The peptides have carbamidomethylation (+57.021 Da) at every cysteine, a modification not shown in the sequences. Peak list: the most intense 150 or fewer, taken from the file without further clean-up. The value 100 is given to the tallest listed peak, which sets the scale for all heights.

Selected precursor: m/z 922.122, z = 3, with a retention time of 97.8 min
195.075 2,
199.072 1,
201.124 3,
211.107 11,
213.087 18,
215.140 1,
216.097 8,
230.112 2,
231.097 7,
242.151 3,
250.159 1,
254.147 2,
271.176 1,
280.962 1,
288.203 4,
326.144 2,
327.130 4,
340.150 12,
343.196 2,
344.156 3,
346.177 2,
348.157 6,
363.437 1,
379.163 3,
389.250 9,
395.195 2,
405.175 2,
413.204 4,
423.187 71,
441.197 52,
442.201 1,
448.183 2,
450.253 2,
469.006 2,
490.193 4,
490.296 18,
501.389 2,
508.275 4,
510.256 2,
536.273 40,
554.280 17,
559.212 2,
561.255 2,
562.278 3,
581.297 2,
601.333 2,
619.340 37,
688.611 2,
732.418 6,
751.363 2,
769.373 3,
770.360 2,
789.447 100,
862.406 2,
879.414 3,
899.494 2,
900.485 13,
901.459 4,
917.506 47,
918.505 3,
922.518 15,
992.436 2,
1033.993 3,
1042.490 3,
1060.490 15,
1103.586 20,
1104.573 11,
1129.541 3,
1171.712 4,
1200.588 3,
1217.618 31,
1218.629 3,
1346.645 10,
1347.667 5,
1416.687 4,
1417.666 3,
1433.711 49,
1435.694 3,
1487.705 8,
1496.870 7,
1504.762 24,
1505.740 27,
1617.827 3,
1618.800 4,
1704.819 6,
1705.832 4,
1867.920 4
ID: [-17.0265]-QVETLQSQYSIASENWQGIETTLR (prob. 99%)
Modified residues: cyclisation to pyroglutamate on the N-terminus; Elemental formula: C120H186N32O43; Calculated mass: 2763.3352 Da; Matched intensity: 77%; Bonds covered: 18 of 23; Protein: TATA element modulatory factor 1 TATA binding domain-containing protein (SMACR_00482, A0A8S9A1P1); Taxon: Sordaria macrospora; Measured neutral mass: 2763.344 Da; Order not shown by the fragments: Q1-V2, Q6-S7, I11-A12, S13-E14, L23-R24
Assigned peaks:
internal-SI: 201.124
b2: 211.107
internal-ET-H2O: 213.087
internal-TL: 215.140
internal-QS: 216.097
internal-ET: 231.097
internal-LQ: 242.151
y2-NH3: 271.176
y2: 288.203
internal-QSQ-H2O: 326.144
b3: 340.150
internal-TLQ: 343.196
internal-QSQ: 344.156
internal-SQY: 379.163
y3: 389.250
a4: 413.204
b4-H2O: 423.187
b4: 441.197
b4 M+1: 442.201
y8-H2O^2: 450.253
y4: 490.296
b5-H2O: 536.273
b5: 554.280
y5-H2O: 601.333
y5: 619.340
y6: 732.418
b7-H2O: 751.363
b7: 769.373
y7: 789.447
b8-H2O: 879.414
y8-H2O: 899.494
y8-NH3: 900.485
y8: 917.506
y8 M+1: 918.505
b9-H2O: 1042.490
b9: 1060.490
y9: 1103.586
y10-NH3: 1200.588
y10: 1217.618
y10 M+1: 1218.629
y12-NH3: 1416.687
y12: 1433.711
y13-NH3: 1487.705
y14: 1617.827
y16: 1867.920

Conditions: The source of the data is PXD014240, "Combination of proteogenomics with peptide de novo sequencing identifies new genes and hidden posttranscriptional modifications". The sample was obtained from Sordaria macrospora. Sample conditions: strain: R19027 (wild type); genotype: wild type; genome: PRJNA391581; material: mycelium; time: 7 days; medium: BMM liquid medium; method: trypsin digestion, pH 8. Digested with trypsin.